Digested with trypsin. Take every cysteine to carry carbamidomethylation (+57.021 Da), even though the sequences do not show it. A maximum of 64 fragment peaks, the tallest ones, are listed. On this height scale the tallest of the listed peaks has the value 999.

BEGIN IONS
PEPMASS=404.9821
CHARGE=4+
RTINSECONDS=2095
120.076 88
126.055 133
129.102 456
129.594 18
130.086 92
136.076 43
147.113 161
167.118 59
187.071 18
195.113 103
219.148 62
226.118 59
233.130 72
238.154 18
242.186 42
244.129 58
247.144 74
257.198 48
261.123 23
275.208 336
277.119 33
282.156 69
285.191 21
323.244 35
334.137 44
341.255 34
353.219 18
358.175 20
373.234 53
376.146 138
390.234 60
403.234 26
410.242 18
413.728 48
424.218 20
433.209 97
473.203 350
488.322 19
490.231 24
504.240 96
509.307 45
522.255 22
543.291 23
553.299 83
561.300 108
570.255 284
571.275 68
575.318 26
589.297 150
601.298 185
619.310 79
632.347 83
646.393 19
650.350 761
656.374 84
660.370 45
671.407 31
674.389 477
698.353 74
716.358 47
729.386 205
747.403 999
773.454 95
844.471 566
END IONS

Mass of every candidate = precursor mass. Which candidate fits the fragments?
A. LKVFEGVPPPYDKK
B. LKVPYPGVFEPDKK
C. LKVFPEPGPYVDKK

A, namely LKVFEGVPPPYDKK. b and y ions matched: 12 for A, 5 for B and 6 for C.

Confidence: firm
Peak assignments:
y1	147.113
y2	275.208
y3	390.234
y4	553.299
y5	650.350
y6	747.403
y7+++	282.156
b2	242.186
b3	341.255
b4	488.322
b6	674.389
b7	773.454
y1-H2O	129.102
y1-NH3	130.086
y2-H2O	257.198
y2-NH3++	129.594
y5-H2O	632.347
y6-H2O	729.386
y7-H2O++	413.728
b3-H2O	323.244
b6-H2O	656.374
a6	646.393
internal PP-CO	167.118
internal EG	187.071
internal PP	195.113
internal VF-CO	219.148
internal PY-CO	233.130
internal DK	244.129
internal VF	247.144
internal PY	261.123
internal FE	277.119
internal FEG	334.137
internal PPY	358.175
internal VFEG	433.209
internal PPYD	473.203
internal PPPYD	570.255
internal PPYDK	601.298
internal PPPYDK	698.353
immonium Y	136.076